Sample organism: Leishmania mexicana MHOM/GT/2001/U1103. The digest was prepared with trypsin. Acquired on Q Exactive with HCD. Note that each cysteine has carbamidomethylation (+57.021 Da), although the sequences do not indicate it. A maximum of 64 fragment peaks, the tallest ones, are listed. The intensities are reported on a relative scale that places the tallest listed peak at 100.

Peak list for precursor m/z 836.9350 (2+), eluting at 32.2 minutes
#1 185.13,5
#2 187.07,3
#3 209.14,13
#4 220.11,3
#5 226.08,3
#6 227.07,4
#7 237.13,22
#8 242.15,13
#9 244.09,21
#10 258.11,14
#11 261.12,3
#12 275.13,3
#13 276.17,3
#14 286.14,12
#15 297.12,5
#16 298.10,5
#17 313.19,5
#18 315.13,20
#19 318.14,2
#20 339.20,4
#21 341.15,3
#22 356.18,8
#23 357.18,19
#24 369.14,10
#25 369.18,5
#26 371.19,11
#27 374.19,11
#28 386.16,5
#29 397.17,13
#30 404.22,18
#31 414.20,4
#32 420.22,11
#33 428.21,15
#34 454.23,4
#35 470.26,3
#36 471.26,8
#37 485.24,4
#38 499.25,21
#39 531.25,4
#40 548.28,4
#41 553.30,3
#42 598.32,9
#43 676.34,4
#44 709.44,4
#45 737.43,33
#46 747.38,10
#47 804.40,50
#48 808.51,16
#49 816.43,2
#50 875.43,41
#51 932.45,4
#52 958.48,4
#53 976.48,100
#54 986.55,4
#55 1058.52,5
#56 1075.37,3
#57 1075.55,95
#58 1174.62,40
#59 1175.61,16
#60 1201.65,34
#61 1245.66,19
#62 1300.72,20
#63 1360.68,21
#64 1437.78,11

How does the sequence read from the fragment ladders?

The precursor appears at m/z 836.9350 with charge 2+; its neutral mass is 1671.855 Da.

y ladder (C-terminus first), start = water + proton (19.018):
y2 276.17: +257.15 = possibly E + K, or R + T
y4 420.22: +144.05 = possibly G + S
y5 548.28: +128.06 = Q
y6 676.34: +128.06 = Q
y7 747.38: +71.04 = A
y8 804.40: +57.02 = G
y9 875.43: +71.03 = A
y10 976.48: +101.05 = T
y11 1075.55: +99.07 = V
y12 1174.62: +99.07 = V
y13 1245.66: +71.04 = A
y14 1360.68: +115.02 = D
Last y ion to MH+: 312.18 = a gap consistent with R + R

From a start of one proton (1.007), the b ions read from the N-terminal end:
b2 185.13: +184.12 = possibly A + L/I
b3 313.19: +128.06 = Q
b4 428.21: +115.02 = D
b5 499.25: +71.04 = A
b6 598.32: +99.07 = V

Partial sequence: [gap 184.12]QDAVVTAGAQQ[gap 144.05][gap 257.15].

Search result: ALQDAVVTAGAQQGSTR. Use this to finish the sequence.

- AL: calculated 184.121, observed 184.12
- GS: calculated 144.053, observed 144.05
- TR: calculated 257.149, observed 257.15
The whole peptide comes to 1671.854 Da, against 1671.855 measured.

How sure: 99%
Marked peaks:
mz,ion
185.13,b2
187.07,internal DA
242.15,internal LQ
244.09,internal QD
276.17,y2
286.14,internal DAV
313.19,b3
315.13,internal QDA
357.18,internal LQD
414.20,internal QDAV
420.22,y4
428.21,b4
471.26,a5
499.25,b5
531.25,y5-NH3
548.28,y5
598.32,b6
676.34,y6
747.38,y7
804.40,y8
875.43,y9
958.48,y10-H2O
976.48,y10
1058.52,y11-NH3
1075.55,y11
1174.62,y12
1245.66,y13
1360.68,y14